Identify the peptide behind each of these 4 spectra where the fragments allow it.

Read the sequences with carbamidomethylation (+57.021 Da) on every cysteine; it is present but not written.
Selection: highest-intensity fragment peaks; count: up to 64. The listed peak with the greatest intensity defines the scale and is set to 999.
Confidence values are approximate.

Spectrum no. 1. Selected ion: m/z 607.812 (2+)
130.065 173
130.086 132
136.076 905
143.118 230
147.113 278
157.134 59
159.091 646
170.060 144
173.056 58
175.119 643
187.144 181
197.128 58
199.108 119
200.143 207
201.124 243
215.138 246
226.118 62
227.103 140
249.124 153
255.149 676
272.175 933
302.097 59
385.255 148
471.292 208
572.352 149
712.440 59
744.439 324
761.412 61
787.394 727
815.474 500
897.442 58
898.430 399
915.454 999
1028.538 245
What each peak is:
175.119 → y(1) +R
272.175 → y(2) +P
385.255 → y(3) +L
787.394 → y(7)
915.454 → y(8) +Q
1028.538 → y(9) +L
897.442 → y(8)-H2O
898.430 → y(8)-NH3
159.091 → imm. W
Rank 1: WLQGSQ(+0.98)ELPR (0.90)
Mods: deamidation on Q6; Chemical formula: C54H83N15O17; Intensity explained: 47%; Stretches of unproven order: G4-E7

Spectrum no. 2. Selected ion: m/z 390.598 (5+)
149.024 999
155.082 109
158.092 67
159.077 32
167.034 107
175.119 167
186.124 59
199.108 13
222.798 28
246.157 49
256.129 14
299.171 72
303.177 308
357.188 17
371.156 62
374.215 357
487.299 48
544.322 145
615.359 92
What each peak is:
175.119 → y(1) +R
246.157 → y(2) +A
303.177 → y(3) +G
374.215 → y(4) +A
487.299 → y(5) +L
544.322 → y(6) +G
615.359 → y(7) +A
155.082 → b(2) +GP
256.129 → b(3) +T
158.092 → y(1)-NH3
357.188 → y(4)-NH3
159.077 → internal TG
186.124 → internal GK
199.108 → internal PT
299.171 → internal P(+15.99)GK
371.156 → internal PTGD
Rank 1: GPTGDP(+15.99)GKNGDKGHAGLAGAR (0.35)

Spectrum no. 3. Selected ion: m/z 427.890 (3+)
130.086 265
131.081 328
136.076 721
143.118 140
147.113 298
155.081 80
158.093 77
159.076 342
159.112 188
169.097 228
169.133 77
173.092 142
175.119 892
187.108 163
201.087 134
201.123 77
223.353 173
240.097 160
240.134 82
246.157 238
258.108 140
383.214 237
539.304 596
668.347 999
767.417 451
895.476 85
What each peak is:
175.119 → y(1) +R
246.157 → y(2) +A
383.214 → y(3) +H
539.304 → y(5) +GV
668.347 → y(6) +Q(+0.98)
767.417 → y(7) +V
895.476 → y(8) +Q
187.108 → b(2) +VS
158.093 → y(1)-NH3
169.097 → b(2)-H2O
240.134 → b(3)-H2O
159.112 → a(2)
131.081 → internal SA-CO
159.076 → internal SA
173.092 → internal AQ(+0.98)-CO
201.087 → internal AQ(+0.98)
258.108 → internal Q(+0.98)Q
Rank 1: VSAQ(+0.98)QVQ(+0.98)GVHAR (0.90); or VSAQQ(+0.98)VQ(+0.98)GVHAR (0.05)
The peaks do not settle the modification site.
Mods: deamidation on Q4 and deamidation on Q7; Chemical formula: C53H88N18O19; Intensity explained: 73%; Stretches of unproven order: V1-S2, A3-Q4, G8-V9

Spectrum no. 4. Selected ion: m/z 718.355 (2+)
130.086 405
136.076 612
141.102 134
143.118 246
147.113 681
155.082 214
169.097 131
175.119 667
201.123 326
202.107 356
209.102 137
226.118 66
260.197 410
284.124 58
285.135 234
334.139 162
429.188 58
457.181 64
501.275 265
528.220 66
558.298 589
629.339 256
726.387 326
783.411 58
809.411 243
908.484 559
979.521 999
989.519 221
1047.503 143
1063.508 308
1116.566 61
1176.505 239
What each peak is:
147.113 → y(1) +K
260.197 → y(2) +L
809.411 → y(6)
908.484 → y(7) +V
979.521 → y(8) +A
457.181 → b(4)
528.220 → b(5) +A
1176.505 → b(10)
130.086 → y(1)-NH3
429.188 → a(4)
209.102 → internal HA
285.135 → internal FH
136.076 → imm. Y
Rank 1: GN(+0.98)FHAVYRDDLK (0.98)
Mods: deamidation on N2; Chemical formula: C64H94N18O20; Intensity explained: 51%; Stretches of unproven order: G1-H4, Y7-D10

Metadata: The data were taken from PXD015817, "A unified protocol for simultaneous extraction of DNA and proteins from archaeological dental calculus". Sample species: Homo sapiens. The study tests a unified protocol that extracts DNA and proteins together from archaeological dental calculus, against standard DNA-only and protein-only (FASP) protocols. Calculus from several individuals of differing age and preservation was extracted with both protein protocols at two starting weights (2 mg and 10 mg) and analysed by LC-MS/MS. The digest was prepared with trypsin. The experiment used Q Exactive as its mass spectrometer.